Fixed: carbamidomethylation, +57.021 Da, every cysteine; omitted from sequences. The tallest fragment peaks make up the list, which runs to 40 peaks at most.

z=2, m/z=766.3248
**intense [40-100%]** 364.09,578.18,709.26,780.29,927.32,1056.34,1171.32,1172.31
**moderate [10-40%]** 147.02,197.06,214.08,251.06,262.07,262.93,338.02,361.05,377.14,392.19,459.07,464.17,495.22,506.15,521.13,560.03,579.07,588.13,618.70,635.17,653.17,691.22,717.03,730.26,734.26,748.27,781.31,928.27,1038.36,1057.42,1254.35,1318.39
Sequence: VNM[Oxidation]DEFAMGGSTEK
Chance of being right: 99%
Precursor error: +1.3 ppm | Matched intensity: 75% | Bond coverage: 12 of 13 | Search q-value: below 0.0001 | Residues whose order the peaks leave open: T12-E13
Ions assigned:
- y9, 927.32
- y8, 780.29
- y6, 578.18
- y7, 709.26
- y11, 1171.32
- y11 isotope, 1172.31
- y10, 1056.34
- y13^2, 717.03
- b2, 214.08
- y3, 377.14
- y9 isotope, 928.27
- y8 isotope, 781.31
- y10 isotope, 1057.42
- b3, 361.05
- y10-H2O, 1038.36
- b6-H2O, 734.26
- y1, 147.02
- y12, 1318.39
- y6 isotope, 579.07
- y4, 464.17
- y5, 521.13
- b4-NH3, 459.07
- b2-NH3, 197.06
- b5-NH3, 588.13
- y7-H2O, 691.22

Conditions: Sample from Filifactor alocis. Proteins were proteolysed with trypsin. Spectra were recorded on Orbitrap Fusion using HCD fragmentation. Low-resolution MS/MS; allow 0.5 m/z on fragment masses.